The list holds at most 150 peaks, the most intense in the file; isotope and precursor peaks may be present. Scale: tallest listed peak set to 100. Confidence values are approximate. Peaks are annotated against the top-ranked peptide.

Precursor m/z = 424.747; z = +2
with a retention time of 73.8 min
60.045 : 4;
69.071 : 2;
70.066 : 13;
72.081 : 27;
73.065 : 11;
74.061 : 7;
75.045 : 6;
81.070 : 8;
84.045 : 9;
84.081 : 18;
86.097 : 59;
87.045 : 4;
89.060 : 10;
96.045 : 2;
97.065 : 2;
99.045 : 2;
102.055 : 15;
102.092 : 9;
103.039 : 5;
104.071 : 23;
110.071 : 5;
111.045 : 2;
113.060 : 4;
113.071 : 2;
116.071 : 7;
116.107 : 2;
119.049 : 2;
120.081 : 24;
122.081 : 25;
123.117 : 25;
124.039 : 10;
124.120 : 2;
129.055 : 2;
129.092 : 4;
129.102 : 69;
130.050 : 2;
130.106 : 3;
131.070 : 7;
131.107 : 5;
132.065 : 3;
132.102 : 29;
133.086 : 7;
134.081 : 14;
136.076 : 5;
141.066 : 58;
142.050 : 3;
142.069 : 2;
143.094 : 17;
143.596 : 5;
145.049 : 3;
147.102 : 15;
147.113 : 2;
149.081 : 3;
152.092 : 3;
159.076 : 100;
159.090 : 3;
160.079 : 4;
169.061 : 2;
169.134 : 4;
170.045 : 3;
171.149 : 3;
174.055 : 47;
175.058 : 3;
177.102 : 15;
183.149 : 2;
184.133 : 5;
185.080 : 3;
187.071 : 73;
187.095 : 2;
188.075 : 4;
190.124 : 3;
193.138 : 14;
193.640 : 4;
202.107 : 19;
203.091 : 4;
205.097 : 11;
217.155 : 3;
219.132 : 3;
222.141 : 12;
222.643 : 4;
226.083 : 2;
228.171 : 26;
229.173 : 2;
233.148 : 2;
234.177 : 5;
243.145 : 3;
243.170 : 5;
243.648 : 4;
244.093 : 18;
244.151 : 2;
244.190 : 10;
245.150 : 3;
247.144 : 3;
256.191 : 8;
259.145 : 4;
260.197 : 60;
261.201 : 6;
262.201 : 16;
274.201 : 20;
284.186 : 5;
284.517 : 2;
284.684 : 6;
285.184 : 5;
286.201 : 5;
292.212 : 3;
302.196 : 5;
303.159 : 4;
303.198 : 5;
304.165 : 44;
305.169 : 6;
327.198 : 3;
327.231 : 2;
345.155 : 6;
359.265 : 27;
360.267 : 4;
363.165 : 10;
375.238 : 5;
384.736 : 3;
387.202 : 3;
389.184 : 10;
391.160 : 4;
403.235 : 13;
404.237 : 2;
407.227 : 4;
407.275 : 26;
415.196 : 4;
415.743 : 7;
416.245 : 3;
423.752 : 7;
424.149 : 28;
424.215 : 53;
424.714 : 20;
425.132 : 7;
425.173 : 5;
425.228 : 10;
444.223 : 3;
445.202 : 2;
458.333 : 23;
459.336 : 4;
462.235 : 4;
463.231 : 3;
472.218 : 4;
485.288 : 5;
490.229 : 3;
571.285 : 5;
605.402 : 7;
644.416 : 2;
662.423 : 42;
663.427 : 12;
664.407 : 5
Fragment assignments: 159.076 a(2) | 187.071 b(2) | 260.197 y(2) | 86.097 L/I immonium | 304.165 int(GFV) | 662.423 y(6) | 132.102 y(1) | 359.265 y(3) | 72.081 V immonium | 120.081 F immonium | 458.333 y(4) | 84.081 K-NH3 immonium | 244.093 b(3) | 102.055 E immonium | 403.235 int(GFVV) | 663.427 y(6) isotope | 363.165 a(4) | 84.045 E-H2O immonium | 415.743 precursor-H2O^2+ | 605.402 y(5) | 261.201 y(2) isotope | 305.169 int(GFV) isotope | 243.170 y(2)-NH3 | 571.285 b(6)-H2O | 472.218 b(5)-H2O | 160.079 a(2) isotope | 462.235 a(5) | 391.160 b(4) | 360.267 y(3) isotope | 188.075 b(2) isotope | 459.336 y(4) isotope | 490.229 b(5) | 416.245 precursor-H2O^2+ isotope | 226.083 b(3)-H2O | 169.061 b(2)-H2O | 404.237 int(GFVV) isotope
Call: GEGFVVKL
How sure: firm
Mods: none | Elemental formula: C40H65N9O11 | Matched intensity: 41% | Bond coverage: 6 of 7 | Source protein: Heterogeneous nuclear ribonucleoprotein F (HNRNPF, P52597) | Position in protein: 8-15 | Taxon: Homo sapiens | Stretches of unproven order: G1-E2

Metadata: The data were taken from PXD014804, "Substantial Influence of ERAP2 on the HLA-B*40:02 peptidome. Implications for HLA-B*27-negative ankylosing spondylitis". The material is from Homo sapiens. Experimental condition: strain: HMy2.C1R transfected with HLA-B*40:02; material: B lymphoblastoid cells; extract: HLA class I-bound peptides (W6/32 immunoaffinity, acid elution). Sample preparation did not include digestion with a protease. Run on Q Exactive, fragmented with HCD.